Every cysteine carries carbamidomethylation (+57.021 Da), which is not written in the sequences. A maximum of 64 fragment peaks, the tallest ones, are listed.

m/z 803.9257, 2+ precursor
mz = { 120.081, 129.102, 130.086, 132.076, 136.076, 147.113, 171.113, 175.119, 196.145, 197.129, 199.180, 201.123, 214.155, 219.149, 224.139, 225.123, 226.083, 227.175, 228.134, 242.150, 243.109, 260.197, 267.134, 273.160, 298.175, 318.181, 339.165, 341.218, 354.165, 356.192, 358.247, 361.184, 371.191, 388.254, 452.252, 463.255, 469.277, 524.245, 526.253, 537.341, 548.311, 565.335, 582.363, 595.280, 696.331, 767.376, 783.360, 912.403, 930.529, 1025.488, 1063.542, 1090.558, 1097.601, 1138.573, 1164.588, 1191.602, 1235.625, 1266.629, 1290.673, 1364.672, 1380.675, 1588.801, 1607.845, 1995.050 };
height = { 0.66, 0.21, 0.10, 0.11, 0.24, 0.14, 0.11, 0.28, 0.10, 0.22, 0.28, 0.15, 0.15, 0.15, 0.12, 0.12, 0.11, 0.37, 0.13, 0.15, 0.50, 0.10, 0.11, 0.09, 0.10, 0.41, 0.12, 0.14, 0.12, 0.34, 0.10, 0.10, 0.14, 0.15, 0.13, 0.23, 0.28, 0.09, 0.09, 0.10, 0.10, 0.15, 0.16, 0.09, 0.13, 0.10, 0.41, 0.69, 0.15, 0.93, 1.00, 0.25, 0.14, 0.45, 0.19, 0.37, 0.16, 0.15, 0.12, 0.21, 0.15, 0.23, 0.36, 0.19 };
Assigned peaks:
y1 +R 175.119
y3 +GE 361.184
y4 +Y 524.245
y5 +A 595.280
y6 +T 696.331
y7 +S 783.360
y8 +E 912.403
y9 +L 1025.488
y10 +L 1138.573
y11 +Q 1266.629
y12 +N 1380.675
b2 +LL 227.175
b3 +N 341.218
b4 +Q 469.277
b5 +L 582.363
b4-NH3 452.252
b5-NH3 565.335
a2 199.180
int. LNQ 356.192
Imm-Y 136.076
Assignment: LLNQLLESTAYGER
Match probability: 99%
Mods: none
Theoretical neutral mass: 1605.8362 Da
Share of listed intensity explained: 39%
Protein: TOG domain-containing protein (NEMVEDRAFT_v1g168356, A7SAH1)
Residues whose order the peaks leave open: G12-E13

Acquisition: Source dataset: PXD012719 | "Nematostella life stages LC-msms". In terms of species, the sample is from Nematostella vectensis. Protease: trypsin. Acquired on Q Exactive. Charge deconvolution was applied to those fragments whose charge was readable.